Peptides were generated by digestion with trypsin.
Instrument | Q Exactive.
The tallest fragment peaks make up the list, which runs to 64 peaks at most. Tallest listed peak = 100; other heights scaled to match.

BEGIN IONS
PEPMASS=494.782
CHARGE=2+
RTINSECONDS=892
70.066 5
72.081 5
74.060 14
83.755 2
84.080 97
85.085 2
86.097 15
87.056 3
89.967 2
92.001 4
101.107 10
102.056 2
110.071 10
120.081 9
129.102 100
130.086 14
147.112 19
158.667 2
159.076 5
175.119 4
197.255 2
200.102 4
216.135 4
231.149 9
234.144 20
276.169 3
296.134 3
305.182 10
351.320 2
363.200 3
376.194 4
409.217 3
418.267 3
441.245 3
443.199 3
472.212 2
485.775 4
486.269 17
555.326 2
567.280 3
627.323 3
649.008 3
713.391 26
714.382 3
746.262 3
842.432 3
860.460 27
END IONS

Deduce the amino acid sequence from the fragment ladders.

Precursor (2+) at m/z 494.782: neutral mass 987.549 Da.

The y ladder begins at 19.018 (water plus a proton) and is read from the C-terminus:
y1 147.112: +128.094 = K
y2 234.144: +87.032 = S
y3 305.182: +71.038 = A
y4 418.267: +113.085 = L/I
y5 555.326: +137.059 = H
y7 713.391: +158.065 = a gap, perhaps A + S, or G + T
y8 860.460: +147.069 = F
End of the y ladder to MH+: 128.10 = K

Take a proton (1.007) as the start and read the b series from the N-terminus:
b2 276.169: +275.162 = a gap, perhaps F + K
b3 363.200: +87.031 = S

Across the two ladders, b 363.200 to the complement of y 555.326: 71.04 = A

KFSAHLASK, calculated mass 987.550 Da, is the peptide that was matched. Caveat: nothing in these steps tells L from I.

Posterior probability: 99%
Identified fragments: 147.11 = y1 | 234.14 = y2 | 305.18 = y3 | 418.27 = y4 | 555.33 = y5 | 713.39 = y7 | 860.46 = y8 | 276.17 = b2 | 363.20 = b3 | 129.10 = y1-H2O | 130.09 = y1-NH3 | 216.14 = y2-H2O | 101.11 = a1 | 485.78 = precursor-H2O²⁺ | 486.27 = precursor-NH3²⁺ | 296.13 = internal SAH | 409.22 = internal SAHL | 443.20 = internal FSAH | 84.08 = imm. K-NH3 | 86.10 = imm. L/I | 110.07 = imm. H | 120.08 = imm. F | 85.09 = imm. K-NH3 iso1